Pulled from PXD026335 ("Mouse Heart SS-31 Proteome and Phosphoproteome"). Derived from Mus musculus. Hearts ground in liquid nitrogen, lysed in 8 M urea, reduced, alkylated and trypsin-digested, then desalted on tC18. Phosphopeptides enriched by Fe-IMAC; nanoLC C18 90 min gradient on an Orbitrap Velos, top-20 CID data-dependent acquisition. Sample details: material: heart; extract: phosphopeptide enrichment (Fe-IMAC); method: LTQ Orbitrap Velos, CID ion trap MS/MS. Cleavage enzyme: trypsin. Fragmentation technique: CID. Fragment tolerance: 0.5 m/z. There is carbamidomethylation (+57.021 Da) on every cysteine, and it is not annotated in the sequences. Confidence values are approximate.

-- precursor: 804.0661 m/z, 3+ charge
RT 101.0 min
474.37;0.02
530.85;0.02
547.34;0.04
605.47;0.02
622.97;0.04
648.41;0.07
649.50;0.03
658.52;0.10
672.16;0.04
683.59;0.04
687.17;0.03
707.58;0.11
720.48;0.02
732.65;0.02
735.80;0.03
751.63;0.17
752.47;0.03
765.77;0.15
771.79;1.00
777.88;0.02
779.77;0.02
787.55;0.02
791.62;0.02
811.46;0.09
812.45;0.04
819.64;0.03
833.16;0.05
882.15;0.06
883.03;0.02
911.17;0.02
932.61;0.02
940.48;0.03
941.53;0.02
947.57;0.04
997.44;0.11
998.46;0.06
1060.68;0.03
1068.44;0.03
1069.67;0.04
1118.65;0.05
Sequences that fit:
1) KLHIIDVQLS(+79.97)DAGEYTCVLR	high, 99%
Molecular formula: C102H169N28O35PS; Calculated mass: 2409.1763 Da; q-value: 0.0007; Organism: Mus musculus
Labelled peaks: 547.34 y4, 648.41 y5, 811.46 y6, 940.48 y7, 997.44 y8, 605.47 b5, 720.48 b6, 819.64 b7, 947.57 b8, 1060.68 b9, 707.58 b12++, 882.15 b15++, 932.61 b16++, 1118.65 b19++, 683.59 y12-H3PO4++, 622.97 b11-H3PO4++, 658.52 b12-H3PO4++, 687.17 b13-H3PO4++, 751.63 b14-H3PO4++, 833.16 b15-H3PO4++, 1069.67 b19-H3PO4++, 771.79 p-H3PO4+++, 649.50 y5 isotope, 812.45 y6 isotope, 998.46 y8 isotope